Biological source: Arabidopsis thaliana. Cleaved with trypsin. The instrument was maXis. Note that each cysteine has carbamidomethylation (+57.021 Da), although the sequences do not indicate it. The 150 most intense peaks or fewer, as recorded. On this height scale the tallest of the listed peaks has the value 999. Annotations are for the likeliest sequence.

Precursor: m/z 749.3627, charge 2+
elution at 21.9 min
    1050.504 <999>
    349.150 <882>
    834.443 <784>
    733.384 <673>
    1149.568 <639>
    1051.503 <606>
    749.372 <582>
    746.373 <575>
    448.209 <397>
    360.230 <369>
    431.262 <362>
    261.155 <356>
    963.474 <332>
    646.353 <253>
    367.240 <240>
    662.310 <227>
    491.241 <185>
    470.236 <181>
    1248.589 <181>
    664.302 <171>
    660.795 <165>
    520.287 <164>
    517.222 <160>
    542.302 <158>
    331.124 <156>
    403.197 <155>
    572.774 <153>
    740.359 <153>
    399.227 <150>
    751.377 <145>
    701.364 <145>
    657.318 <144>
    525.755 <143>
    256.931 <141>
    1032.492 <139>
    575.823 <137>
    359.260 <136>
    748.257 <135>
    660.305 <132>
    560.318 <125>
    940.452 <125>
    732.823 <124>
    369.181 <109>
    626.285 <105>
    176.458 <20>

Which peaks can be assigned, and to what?
1050.504: y10
349.150: b3
834.443: y8
733.384: y7
1149.568: y11
1051.503: y10 M+1
360.230: y3
431.262: y4
261.155: y2
963.474: y9
646.353: y6
664.302: b6
542.302: y5-NH3
740.359: precursor-H2O 2+
525.755: y10 2+
1032.492: y10-H2O

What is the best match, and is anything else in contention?
GYQVSETSSQAVNK (near certain)

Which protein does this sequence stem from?
Uncharacterized protein (Q9LHM0), residues 393 to 406; it is shared, with other genes numbering 3.